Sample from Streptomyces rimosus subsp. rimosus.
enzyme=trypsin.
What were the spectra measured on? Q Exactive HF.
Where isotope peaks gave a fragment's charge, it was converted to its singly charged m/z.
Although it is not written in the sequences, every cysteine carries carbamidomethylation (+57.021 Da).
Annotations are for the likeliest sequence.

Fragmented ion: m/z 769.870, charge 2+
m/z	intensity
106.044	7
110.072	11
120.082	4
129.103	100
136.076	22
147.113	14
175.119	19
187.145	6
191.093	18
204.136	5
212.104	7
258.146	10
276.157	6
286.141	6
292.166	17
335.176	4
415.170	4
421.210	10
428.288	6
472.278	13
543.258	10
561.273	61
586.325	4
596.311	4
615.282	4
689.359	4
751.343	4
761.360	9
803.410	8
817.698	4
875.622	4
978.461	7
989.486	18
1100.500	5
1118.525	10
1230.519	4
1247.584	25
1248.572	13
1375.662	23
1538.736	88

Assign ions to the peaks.
y1-H2O = 129.103, immonium Y = 136.076, y1 = 147.113, y2-H2O = 258.146, y2 = 276.157, b2 = 292.166, b3 = 421.210, y5-H2O = 543.258, y5 = 561.273, y10-H2O^2+ = 615.282, y6 = 689.359, p-NH3^2+ = 761.360, y7 = 803.410, b7 = 978.461, y8 = 989.486, y9-H2O = 1100.500, y9 = 1118.525, y10 = 1247.584, y11 = 1375.662, p = 1538.736

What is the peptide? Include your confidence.
* YKEEWNKPGMEK 99%

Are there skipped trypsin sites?
Missed sites: 1, after K2.